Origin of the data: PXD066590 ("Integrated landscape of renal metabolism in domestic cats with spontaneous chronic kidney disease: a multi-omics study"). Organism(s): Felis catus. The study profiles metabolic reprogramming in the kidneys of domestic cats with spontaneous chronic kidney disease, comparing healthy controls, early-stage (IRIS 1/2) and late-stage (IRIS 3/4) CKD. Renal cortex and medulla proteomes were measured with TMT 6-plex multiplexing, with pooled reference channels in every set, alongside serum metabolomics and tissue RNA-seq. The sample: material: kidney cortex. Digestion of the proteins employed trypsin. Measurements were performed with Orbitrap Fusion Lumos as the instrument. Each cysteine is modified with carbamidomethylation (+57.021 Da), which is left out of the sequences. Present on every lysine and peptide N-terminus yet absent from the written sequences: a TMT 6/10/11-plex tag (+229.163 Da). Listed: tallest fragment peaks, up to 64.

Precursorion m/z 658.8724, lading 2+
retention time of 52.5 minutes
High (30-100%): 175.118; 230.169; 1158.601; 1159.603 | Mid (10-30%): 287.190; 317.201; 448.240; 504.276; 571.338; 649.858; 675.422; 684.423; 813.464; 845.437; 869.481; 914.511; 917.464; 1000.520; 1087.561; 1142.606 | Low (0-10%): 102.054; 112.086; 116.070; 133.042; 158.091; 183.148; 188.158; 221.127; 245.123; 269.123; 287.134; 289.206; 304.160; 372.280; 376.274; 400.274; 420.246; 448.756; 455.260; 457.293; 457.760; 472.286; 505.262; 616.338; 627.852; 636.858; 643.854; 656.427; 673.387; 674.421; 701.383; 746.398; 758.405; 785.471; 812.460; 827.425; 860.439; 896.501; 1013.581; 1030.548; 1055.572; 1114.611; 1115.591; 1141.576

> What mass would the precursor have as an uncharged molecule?
With 1.00728 as the proton mass, (m/z − 1.00728) × 2 = 1315.730 Da.

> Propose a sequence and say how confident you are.
GIGNLETVER
Estimated confidence: 0.99

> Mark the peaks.
175.118 y(1); 304.160 y(2); 504.276 y(4); 746.398 y(6); 860.439 y(7); 917.464 y(8); 1030.548 y(9); 287.190 b(1); 400.274 b(2); 457.293 b(3); 571.338 b(4); 684.423 b(5); 813.464 b(6); 914.511 b(7); 1013.581 b(8); 158.091 y(1)-NH3; 287.134 y(2)-NH3; 896.501 b(7)-H2O; 372.280 a(2); 656.427 a(5); 785.471 a(6); 649.858 parent-H2O^2; 102.054 immonium E; 112.086 immonium R-NH3; 230.169 intact tag

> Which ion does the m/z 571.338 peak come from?
The identity of the m/z 571.338 peak is b(4): the first 4 residues (GIGN), charge 1+.

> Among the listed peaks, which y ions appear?
y1, y2, y4, y6, y7, y8 and y9.

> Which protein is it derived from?
Sulfotransferase (LOC101091113, A0ABI7XJ22), residues 84 to 93.

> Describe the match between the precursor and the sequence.
Compared with the calculated m/z (658.8722), the error amounts to +0.3 ppm.